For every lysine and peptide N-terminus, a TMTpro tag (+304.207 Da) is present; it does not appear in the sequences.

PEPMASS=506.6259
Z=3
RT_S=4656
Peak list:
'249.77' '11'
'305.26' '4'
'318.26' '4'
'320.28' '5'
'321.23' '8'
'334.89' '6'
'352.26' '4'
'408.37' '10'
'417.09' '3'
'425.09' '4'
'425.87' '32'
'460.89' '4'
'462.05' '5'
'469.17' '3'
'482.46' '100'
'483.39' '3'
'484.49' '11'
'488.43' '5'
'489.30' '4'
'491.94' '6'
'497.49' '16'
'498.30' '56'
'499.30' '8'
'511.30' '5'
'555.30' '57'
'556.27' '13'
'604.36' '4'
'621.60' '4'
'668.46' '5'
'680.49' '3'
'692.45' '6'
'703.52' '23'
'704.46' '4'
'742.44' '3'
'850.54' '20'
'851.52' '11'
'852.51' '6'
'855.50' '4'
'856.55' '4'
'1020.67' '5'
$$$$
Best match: EGLVFLGPPER - 0.99
Modifications: only the fixed ones
Chemical formula: C64[13C]7H113N15[15N]2O19
Theoretical neutral mass: 1516.8574 Da
Mass error: -1.0 ppm
Matched intensity: 74%
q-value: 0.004
Ion assignments:
498.30 → y4
249.77 → y4++
555.30 → y5
668.46 → y6
334.89 → y6++
408.37 → y7++
604.36 → b3
703.52 → b4
850.54 → b5
425.87 → b5++
482.46 → b6++
1020.67 → b7
499.30 → y4 iso1
556.27 → y5 iso1
704.46 → b4 iso1
851.52 → b5 iso1

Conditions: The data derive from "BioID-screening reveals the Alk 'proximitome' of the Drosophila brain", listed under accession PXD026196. Sample source (organism): Drosophila melanogaster. The study maps proteins in proximity to the receptor tyrosine kinase Alk in the Drosophila larval brain by in vivo proximity labelling with BirA*, TurboID and miniTurbo fused to endogenous Alk via CRISPR/Cas9 knock-in. Biotinylated proteins were enriched on streptavidin and quantified by multiplexed TMTpro LC-MS/MS against control brains. Recorded for this sample: material: larval brain; extract: streptavidin pull-down of biotinylated proteins. Digestion protease: trypsin. Fragmentation: CID; instrument: Orbitrap Fusion Lumos. Low-resolution MS/MS; allow 0.5 m/z on fragment masses.